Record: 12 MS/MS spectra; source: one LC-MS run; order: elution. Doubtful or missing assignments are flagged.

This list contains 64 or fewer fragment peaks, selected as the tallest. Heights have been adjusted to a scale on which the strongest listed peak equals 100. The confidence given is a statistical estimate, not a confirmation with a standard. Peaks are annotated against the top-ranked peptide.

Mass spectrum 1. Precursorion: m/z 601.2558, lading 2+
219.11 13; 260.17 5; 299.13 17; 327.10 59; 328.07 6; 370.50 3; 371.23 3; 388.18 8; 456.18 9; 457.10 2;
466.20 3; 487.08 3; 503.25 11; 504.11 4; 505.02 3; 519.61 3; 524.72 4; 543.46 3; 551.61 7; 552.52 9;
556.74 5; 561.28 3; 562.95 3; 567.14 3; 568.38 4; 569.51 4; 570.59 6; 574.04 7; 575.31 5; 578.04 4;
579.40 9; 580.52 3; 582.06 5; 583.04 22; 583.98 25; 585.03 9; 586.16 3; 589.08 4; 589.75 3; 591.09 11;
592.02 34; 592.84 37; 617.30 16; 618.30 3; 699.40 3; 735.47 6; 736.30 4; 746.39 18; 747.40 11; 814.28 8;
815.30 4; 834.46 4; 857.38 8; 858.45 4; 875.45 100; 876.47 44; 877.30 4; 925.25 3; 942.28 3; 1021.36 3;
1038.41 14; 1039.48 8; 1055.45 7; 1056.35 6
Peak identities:
m/z 260.17: y2
m/z 299.13: a2
m/z 327.10: b2
m/z 371.23: y3-NH3
m/z 388.18: y3
m/z 456.18: b3
m/z 457.10: b3 isotope
m/z 503.25: y4
m/z 504.11: y4 isotope
m/z 567.14: b4-H2O
m/z 592.02: p-H2O++
m/z 617.30: y5
m/z 618.30: y5 isotope
m/z 746.39: y6
m/z 747.40: y6 isotope
m/z 814.28: b6
m/z 815.30: b6 isotope
m/z 857.38: y7-H2O
m/z 875.45: y7
m/z 876.47: y7 isotope
m/z 925.25: b7-NH3
m/z 942.28: b7
m/z 1021.36: y8-NH3
m/z 1038.41: y8
m/z 1039.48: y8 isotope
m/z 1055.45: b8
Interpretation: YM(+31.99)EENDQLK [high, 90%]
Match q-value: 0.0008
Species: Homo sapiens
Measured neutral mass: 1200.497 Da

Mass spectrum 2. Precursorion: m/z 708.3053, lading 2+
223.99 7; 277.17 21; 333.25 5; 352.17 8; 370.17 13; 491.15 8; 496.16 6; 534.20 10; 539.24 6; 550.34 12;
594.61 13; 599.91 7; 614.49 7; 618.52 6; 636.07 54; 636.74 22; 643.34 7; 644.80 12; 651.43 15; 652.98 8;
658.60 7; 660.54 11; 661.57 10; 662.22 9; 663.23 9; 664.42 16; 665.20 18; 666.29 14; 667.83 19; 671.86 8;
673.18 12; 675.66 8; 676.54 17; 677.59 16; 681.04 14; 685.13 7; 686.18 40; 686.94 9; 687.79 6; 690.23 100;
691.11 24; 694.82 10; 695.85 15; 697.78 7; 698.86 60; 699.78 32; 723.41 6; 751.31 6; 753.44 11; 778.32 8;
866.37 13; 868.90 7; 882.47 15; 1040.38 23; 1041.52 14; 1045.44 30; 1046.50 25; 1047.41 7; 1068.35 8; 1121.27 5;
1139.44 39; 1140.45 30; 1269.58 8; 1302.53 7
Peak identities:
m/z 277.17: b2
m/z 333.25: y7++
m/z 491.15: b4
m/z 550.34: y6
m/z 665.20: y7
m/z 698.86: p-H2O++
m/z 723.41: a6
m/z 751.31: b6
m/z 778.32: y8
m/z 866.37: b7
m/z 1040.38: y10
m/z 1041.52: y10 isotope
m/z 1068.35: b9
m/z 1139.44: y11
m/z 1140.45: y11 isotope
m/z 1269.58: b12
m/z 1302.53: y12
Interpretation: IM(+31.99)VDM(+15.99)LDSDGSGK [high, 90%]
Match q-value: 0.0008
Species: Homo sapiens
Measured neutral mass: 1414.596 Da

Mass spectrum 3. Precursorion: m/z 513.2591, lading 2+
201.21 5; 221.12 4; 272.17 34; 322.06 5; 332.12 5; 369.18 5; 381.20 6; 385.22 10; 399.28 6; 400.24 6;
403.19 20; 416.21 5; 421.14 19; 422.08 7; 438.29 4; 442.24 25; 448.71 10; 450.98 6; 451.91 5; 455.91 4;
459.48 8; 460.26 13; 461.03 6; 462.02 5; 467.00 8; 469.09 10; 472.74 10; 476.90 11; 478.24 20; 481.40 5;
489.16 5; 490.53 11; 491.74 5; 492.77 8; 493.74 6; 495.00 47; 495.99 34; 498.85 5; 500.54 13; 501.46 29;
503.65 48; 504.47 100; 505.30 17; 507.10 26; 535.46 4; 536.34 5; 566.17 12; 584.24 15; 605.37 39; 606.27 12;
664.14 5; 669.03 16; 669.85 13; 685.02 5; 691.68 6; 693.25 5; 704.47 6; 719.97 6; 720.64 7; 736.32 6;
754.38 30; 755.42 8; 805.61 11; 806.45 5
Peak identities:
m/z 221.12: b2
m/z 272.17: y2
m/z 322.06: b3
m/z 385.22: y3
m/z 403.19: b4-H2O or y7++
m/z 421.14: b4
m/z 422.08: b4 isotope
m/z 442.24: y4
m/z 504.47: p-H2O++
m/z 566.17: b5-H2O
m/z 584.24: b5
m/z 605.37: y5
m/z 606.27: y5 isotope
m/z 704.47: y6
m/z 736.32: b7-H2O
m/z 754.38: b7
m/z 755.42: b7 isotope
Interpretation: GM(+31.99)TVYGLPR [high, 85%] / other [very low, 15%]
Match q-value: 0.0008
Species: Homo sapiens
Measured neutral mass: 1024.504 Da

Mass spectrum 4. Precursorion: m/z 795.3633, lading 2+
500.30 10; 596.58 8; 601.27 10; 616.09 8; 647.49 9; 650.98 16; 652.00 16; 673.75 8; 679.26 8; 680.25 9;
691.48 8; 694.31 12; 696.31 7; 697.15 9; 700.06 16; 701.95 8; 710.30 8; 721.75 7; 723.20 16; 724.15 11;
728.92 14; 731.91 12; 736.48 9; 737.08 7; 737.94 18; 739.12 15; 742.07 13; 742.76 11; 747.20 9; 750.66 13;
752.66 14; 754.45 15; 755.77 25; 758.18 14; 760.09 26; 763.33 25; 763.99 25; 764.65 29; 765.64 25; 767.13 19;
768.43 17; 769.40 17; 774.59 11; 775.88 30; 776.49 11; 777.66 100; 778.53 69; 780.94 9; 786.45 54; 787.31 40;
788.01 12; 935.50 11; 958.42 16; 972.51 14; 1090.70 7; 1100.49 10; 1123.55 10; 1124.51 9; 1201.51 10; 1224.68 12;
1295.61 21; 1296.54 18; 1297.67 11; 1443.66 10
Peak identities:
m/z 500.30: y4-NH3
m/z 601.27: y5-NH3
m/z 679.26: b6-NH3
m/z 696.31: b6
m/z 721.75: y12++
m/z 763.33: y6-H2O
m/z 786.45: p-H2O++
m/z 972.51: b8
m/z 1123.55: y9
m/z 1124.51: y9 isotope
m/z 1224.68: y10
m/z 1295.61: y11
m/z 1296.54: y11 isotope
m/z 1443.66: b12
Interpretation: FM(+15.99)ATNDLM(+31.99)TELQK [high, 90%]
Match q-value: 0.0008
Species: Homo sapiens
Measured neutral mass: 1588.712 Da

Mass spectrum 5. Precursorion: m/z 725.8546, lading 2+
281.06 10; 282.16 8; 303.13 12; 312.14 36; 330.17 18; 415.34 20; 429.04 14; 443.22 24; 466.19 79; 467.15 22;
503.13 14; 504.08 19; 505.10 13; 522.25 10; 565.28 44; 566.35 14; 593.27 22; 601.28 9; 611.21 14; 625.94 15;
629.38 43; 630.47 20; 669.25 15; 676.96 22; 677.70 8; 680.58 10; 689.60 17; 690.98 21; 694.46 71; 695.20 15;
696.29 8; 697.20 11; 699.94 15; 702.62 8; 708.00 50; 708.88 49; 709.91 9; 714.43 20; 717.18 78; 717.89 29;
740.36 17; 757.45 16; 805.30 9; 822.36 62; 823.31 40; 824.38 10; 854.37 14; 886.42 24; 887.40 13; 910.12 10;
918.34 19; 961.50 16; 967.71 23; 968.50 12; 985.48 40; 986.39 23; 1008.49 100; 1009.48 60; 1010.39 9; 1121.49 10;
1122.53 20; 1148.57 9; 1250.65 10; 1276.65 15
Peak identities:
m/z 303.13: y2
m/z 312.14: b3-H2O
m/z 330.17: b3
m/z 415.34: a4
m/z 443.22: b4
m/z 466.19: y3
m/z 467.15: y3 isotope
m/z 565.28: y4
m/z 566.35: y4 isotope
m/z 601.28: a5
m/z 625.94: y9++
m/z 629.38: b5
m/z 630.47: b5 isotope
m/z 694.46: y5
m/z 717.18: p-H2O++
m/z 740.36: b6-NH3
m/z 757.45: b6
m/z 805.30: y6-NH3
m/z 822.36: y6
m/z 823.31: y6 isotope
m/z 886.42: b7
m/z 887.40: b7 isotope
m/z 985.48: b8
m/z 986.39: b8 isotope
m/z 1008.49: y7
m/z 1009.48: y7 isotope
m/z 1121.49: y8
m/z 1148.57: b9
m/z 1250.65: y9
m/z 1276.65: b10
Interpretation: VTEIWQEVM(+31.99)QR [high, 90%]
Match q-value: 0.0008
Species: Homo sapiens
Measured neutral mass: 1449.695 Da

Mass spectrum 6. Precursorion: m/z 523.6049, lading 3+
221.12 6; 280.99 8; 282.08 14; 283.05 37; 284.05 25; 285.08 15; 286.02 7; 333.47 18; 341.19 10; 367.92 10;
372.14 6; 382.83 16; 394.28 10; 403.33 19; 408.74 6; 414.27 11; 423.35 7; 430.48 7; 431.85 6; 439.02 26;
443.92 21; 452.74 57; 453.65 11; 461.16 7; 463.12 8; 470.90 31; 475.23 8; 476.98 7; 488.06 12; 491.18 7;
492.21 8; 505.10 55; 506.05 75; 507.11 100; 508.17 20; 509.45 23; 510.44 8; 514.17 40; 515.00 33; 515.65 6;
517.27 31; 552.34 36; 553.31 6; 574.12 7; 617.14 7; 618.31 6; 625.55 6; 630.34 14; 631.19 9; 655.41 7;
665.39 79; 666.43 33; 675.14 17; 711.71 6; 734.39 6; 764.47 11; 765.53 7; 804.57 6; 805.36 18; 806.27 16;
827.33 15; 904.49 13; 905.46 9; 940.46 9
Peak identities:
m/z 221.12: b2
m/z 333.47: y5++
m/z 367.92: b6++
m/z 382.83: y6++
m/z 394.28: b7-H2O++
m/z 403.33: b7++
m/z 423.35: y3
m/z 443.92: b8-H2O++
m/z 452.74: b8++
m/z 509.45: b9++
m/z 552.34: y4
m/z 553.31: y4 isotope
m/z 655.41: b11++
m/z 665.39: y5
m/z 666.43: y5 isotope
m/z 675.14: y11++
m/z 734.39: b6
m/z 764.47: y6
m/z 805.36: b7
m/z 904.49: b8
m/z 905.46: b8 isotope
Interpretation: GM(+31.99)LREDAVLEYLK [high, 85%] / other [very low, 15%]
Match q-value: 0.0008
Species: Homo sapiens
Measured neutral mass: 1567.793 Da

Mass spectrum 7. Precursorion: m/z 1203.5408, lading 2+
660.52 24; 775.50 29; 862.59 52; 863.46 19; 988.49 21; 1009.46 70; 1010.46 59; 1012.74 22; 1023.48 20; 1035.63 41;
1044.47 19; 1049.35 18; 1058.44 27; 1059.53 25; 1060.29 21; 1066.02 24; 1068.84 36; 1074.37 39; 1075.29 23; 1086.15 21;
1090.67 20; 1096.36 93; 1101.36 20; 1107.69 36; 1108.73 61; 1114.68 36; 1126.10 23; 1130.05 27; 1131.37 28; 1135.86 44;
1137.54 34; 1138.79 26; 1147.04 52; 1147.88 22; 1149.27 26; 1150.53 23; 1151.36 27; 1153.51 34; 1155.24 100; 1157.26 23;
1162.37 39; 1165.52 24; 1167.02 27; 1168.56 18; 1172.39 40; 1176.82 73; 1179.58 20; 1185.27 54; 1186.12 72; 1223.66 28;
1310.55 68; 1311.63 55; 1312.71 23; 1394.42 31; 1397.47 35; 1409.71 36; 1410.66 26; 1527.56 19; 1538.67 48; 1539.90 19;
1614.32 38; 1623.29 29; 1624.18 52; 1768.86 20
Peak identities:
m/z 775.50: y7
m/z 862.59: y8
m/z 863.46: y8 isotope
m/z 1009.46: y9
m/z 1066.02: y19++
m/z 1096.36: b9
m/z 1108.73: y10
m/z 1130.05: y20++
m/z 1223.66: y11
m/z 1310.55: y12
m/z 1311.63: y12 isotope
m/z 1397.47: b12
m/z 1409.71: y13
m/z 1410.66: y13 isotope
m/z 1527.56: b13-NH3
m/z 1538.67: y14
Interpretation: M(+15.99)QEAM(+31.99)TQEVSDVFSDTTTPIK [high, 85%] / other [very low, 15%]
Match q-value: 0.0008
Species: Homo sapiens
Measured neutral mass: 2405.067 Da

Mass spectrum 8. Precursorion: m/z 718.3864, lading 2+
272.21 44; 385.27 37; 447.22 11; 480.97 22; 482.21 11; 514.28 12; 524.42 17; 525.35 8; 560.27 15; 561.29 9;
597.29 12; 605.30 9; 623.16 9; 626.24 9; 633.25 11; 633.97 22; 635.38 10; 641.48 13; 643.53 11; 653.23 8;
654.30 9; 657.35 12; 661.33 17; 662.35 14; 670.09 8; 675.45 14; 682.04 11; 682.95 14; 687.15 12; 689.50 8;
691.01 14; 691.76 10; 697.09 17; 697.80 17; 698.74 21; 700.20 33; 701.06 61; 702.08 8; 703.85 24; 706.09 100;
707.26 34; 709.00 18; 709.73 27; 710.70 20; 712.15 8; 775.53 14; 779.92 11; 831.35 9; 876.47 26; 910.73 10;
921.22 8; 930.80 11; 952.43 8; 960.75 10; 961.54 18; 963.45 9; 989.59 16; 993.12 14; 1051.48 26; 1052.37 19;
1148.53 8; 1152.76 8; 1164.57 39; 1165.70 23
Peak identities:
m/z 272.21: y2
m/z 385.27: y3
m/z 447.22: b4
m/z 514.28: y4
m/z 560.27: b5
m/z 661.33: y5 or b6
m/z 775.53: y6 or b7
m/z 876.47: y7
m/z 989.59: y8
m/z 1051.48: b9
m/z 1052.37: b9 isotope
m/z 1164.57: b10
m/z 1165.70: b10 isotope
Interpretation: VAIM(+31.99)ITNFELPR [high, 90%]
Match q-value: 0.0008
Species: Homo sapiens
Measured neutral mass: 1434.758 Da

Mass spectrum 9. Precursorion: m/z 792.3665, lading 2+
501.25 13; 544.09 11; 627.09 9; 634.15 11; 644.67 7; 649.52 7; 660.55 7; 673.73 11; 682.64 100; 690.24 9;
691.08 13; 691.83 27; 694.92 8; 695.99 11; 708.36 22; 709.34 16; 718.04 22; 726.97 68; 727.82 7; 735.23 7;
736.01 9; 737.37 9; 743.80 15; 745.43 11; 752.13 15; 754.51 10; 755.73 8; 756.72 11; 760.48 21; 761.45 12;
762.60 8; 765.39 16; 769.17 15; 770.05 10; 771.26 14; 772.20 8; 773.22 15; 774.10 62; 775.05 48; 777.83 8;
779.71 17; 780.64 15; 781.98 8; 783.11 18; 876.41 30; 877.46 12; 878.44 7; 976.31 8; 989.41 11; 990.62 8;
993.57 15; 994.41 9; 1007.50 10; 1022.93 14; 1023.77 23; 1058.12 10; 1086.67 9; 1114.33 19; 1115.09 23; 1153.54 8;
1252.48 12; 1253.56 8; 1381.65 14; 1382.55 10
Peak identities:
m/z 708.36: y6 or b7
m/z 876.41: y8 or b9
m/z 1153.54: b11
m/z 1252.48: b12
m/z 1253.56: b12 isotope
m/z 1381.65: b13
m/z 1382.55: b13 isotope
Interpretation: TGDTGM(+31.99)LPANYVEAI [very low, 35%] / other [moderate, 65%]
Measured neutral mass: 1582.718 Da

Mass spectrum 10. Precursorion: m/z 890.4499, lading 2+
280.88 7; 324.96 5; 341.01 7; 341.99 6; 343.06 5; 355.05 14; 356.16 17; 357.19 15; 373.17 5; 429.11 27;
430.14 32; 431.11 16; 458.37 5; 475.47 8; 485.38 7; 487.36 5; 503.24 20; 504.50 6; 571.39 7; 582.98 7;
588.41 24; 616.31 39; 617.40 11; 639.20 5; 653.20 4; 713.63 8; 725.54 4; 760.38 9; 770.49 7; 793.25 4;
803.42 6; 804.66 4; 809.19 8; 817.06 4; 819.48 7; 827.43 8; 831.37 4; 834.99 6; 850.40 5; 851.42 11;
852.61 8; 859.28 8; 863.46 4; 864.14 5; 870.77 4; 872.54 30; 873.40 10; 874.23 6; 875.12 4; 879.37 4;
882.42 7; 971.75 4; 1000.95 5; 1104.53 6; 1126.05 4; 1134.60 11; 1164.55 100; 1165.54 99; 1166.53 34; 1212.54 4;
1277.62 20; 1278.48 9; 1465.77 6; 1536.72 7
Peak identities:
m/z 356.16: b3
m/z 485.38: b4-H2O
m/z 503.24: b4
m/z 582.98: y10++
m/z 588.41: a5
m/z 616.31: b5
m/z 617.40: b5 isotope
m/z 639.20: y11++
m/z 760.38: y13-H2O++
m/z 1134.60: b9
m/z 1164.55: y10
m/z 1277.62: y11
m/z 1278.48: y11 isotope
m/z 1465.77: b12
m/z 1536.72: b13
Interpretation: LELFLPEEYP(+15.99)M(+15.99)AAPK [low, 60%] / other [low, 40%]
Measured neutral mass: 1778.885 Da

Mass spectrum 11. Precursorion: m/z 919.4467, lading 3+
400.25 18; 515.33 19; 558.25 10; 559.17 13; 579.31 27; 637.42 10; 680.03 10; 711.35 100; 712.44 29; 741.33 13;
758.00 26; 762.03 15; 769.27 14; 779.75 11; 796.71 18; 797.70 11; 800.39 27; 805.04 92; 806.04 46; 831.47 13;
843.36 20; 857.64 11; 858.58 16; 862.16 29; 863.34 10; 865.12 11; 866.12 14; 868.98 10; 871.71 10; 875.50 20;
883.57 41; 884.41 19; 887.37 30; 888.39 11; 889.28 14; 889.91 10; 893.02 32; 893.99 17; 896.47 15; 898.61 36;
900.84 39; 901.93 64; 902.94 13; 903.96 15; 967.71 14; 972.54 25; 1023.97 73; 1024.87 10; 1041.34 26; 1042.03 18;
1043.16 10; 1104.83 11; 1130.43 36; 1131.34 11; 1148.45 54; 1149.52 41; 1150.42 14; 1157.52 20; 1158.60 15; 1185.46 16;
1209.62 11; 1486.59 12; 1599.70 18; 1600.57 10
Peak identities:
m/z 400.25: y3
m/z 515.33: y4
m/z 559.17: b4-H2O
m/z 579.31: y10++
m/z 711.35: y6
m/z 712.44: y6 isotope
m/z 800.39: b13++
m/z 805.04: y14++
m/z 857.64: b14++
m/z 858.58: y7
m/z 893.02: b15++
m/z 972.54: y8
m/z 1023.97: b17++
m/z 1041.34: y18++
m/z 1130.43: b9-H2O
m/z 1131.34: b9-H2O isotope
m/z 1148.45: b9
m/z 1149.52: b9 isotope
m/z 1157.52: y10
m/z 1158.60: y10 isotope
m/z 1486.59: b12
m/z 1599.70: b13
m/z 1600.57: b13 isotope
Interpretation: M(+31.99)YSYVTEELPQLINANFPVDPQR [very low, 30%] / other [moderate, 70%]
Measured neutral mass: 2755.318 Da

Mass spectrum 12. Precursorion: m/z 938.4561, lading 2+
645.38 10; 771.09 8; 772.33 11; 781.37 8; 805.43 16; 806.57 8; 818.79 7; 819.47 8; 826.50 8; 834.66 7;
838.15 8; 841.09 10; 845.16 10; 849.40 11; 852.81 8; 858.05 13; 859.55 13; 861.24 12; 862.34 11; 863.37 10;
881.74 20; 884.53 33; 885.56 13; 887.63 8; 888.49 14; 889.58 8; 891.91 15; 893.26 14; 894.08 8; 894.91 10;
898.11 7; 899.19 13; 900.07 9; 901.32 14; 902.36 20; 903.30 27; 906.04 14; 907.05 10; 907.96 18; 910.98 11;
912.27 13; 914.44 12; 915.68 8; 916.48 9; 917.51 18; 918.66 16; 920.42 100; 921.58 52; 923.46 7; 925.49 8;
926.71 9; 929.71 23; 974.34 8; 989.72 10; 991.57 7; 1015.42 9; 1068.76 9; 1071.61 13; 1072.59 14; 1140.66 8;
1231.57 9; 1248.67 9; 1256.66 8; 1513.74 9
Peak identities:
m/z 645.38: b6
m/z 805.43: y8
m/z 806.57: y8 isotope
m/z 859.55: a8
m/z 887.63: b8
m/z 929.71: p-H2O++
m/z 989.72: y10
m/z 1071.61: b10
m/z 1231.57: y12
m/z 1256.66: b12
m/z 1513.74: b14
Interpretation: TP(+15.99)M(+15.99)GLLLEALGQEQEAGS [very low, 35%] / other [moderate, 65%]
Measured neutral mass: 1874.898 Da

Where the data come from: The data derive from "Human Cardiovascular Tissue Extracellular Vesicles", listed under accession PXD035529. Digestion enzyme: trypsin. Instrument: Orbitrap Fusion Lumos, CID. Fragment m/z values are accurate only to about 0.5.